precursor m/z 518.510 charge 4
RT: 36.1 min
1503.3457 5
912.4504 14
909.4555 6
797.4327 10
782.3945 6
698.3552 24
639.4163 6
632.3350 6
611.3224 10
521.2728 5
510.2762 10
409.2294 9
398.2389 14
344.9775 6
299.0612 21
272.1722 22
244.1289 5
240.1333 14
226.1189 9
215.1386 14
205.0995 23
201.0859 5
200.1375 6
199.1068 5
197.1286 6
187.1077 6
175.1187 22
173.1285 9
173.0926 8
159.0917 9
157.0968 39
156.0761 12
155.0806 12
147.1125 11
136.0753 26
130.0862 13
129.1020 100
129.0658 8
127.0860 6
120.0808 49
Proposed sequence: TMQAAEKEAAKDVSTTHPR (90%)
Mods: none
Molecular formula: C85H143N27O31S
Calculated mass: 2070.0164 Da
Share of listed intensity explained: 22%
Residues whose order the peaks leave open: T1-K11, D12-V13
Annotated peaks: 175.1187 y1, 205.0995 a2, 272.1722 y2, 409.2294 y3, 510.2762 y4, 611.3224 y5, 698.3552 y6, 912.4504 y8

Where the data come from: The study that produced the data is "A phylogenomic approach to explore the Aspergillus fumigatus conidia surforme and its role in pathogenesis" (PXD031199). Sample conditions: material: conidial surface peptides (trypsin shaving); medium: potato dextrose agar. The protease used was trypsin. The instrument in this experiment was Q Exactive HF.